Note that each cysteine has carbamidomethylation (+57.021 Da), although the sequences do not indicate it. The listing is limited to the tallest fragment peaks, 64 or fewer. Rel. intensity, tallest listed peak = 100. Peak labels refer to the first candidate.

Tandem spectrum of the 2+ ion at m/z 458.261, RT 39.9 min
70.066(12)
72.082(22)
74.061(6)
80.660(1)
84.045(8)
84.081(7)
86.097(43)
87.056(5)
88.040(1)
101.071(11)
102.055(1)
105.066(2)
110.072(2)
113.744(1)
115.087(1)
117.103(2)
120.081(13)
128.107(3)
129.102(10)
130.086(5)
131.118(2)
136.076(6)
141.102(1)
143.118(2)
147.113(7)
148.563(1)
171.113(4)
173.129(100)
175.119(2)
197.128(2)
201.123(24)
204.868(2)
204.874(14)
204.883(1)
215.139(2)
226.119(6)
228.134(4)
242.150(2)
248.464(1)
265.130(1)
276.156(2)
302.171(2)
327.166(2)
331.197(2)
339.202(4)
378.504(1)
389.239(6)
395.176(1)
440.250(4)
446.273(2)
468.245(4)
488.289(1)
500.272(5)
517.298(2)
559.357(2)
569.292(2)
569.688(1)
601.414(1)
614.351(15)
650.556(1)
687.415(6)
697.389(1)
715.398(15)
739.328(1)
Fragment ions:
mz,ion
70.066,P immonium
74.061,T immonium
84.045,E-18 immonium
84.081,K-17 immonium
86.097,L/I immonium
101.071,Q immonium
102.055,E immonium
129.102,y1-18
130.086,y1-17
147.113,y1
173.129,a2
197.128,internal-IT-18
201.123,b2
215.139,internal-IT
226.119,internal-PQ
242.150,internal-QL
276.156,y2
302.171,b3
327.166,internal-TPQ
339.202,internal-PQL
389.239,y3
440.250,internal-ITPQ
468.245,internal-PQLE
500.272,y4-17
517.298,y4
614.351,y5
697.389,y6-18
715.398,y6
Top hit: SITPQLEK
Estimated confidence: 0.99
Matched intensity: 72%
Bond coverage: 6 of 7
Residues whose order the peaks leave open: S1-I2

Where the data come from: Protease used: trypsin. Mass spectrometer: Q Exactive.